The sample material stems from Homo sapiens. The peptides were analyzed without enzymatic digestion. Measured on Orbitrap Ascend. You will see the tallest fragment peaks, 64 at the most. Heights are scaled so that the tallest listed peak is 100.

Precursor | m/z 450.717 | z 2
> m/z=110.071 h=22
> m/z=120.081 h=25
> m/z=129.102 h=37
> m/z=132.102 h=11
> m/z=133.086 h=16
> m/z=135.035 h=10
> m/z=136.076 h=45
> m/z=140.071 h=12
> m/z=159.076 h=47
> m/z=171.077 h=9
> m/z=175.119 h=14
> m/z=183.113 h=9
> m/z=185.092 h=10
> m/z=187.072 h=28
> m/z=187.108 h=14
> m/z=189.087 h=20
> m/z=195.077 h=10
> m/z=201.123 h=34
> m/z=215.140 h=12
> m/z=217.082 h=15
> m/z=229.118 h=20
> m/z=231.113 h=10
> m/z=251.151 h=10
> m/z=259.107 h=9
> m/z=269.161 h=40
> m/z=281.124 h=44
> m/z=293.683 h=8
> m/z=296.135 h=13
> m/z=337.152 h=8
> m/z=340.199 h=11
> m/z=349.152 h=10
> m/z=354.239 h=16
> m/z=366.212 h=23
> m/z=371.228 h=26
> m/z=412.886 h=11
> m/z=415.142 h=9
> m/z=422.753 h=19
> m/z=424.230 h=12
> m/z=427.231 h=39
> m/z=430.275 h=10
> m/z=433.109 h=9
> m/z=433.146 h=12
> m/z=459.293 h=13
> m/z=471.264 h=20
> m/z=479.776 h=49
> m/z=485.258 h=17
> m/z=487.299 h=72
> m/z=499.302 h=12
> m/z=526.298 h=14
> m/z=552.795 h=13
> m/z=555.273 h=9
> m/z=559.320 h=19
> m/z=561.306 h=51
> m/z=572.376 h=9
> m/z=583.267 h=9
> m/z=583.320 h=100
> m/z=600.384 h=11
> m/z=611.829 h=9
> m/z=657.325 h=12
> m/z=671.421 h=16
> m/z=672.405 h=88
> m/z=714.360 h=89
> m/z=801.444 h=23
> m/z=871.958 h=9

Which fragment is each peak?
mz,ion
132.102,y1 +L
269.161,y2 +H
340.199,y3 +A
427.231,y4 +S
526.298,y5 +V
583.320,y6 +G
714.360,y7 +M
187.072,b2 +GE
251.151,y2-18
159.076,a2
296.135,int SAH
110.071,H immonium

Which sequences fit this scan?
GEMGVSAHL (0.99)

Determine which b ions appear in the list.
b2.

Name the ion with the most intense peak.
m/z 583.320 = y6; the last 6 residues (GVSAHL), charge 1+.

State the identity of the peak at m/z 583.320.
m/z 583.320 is labelled y6, which refers to the last 6 residues (GVSAHL), charge 1+.

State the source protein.
Kelch-like protein 9 (KLHL9, Q9P2J3), residues 8 to 16.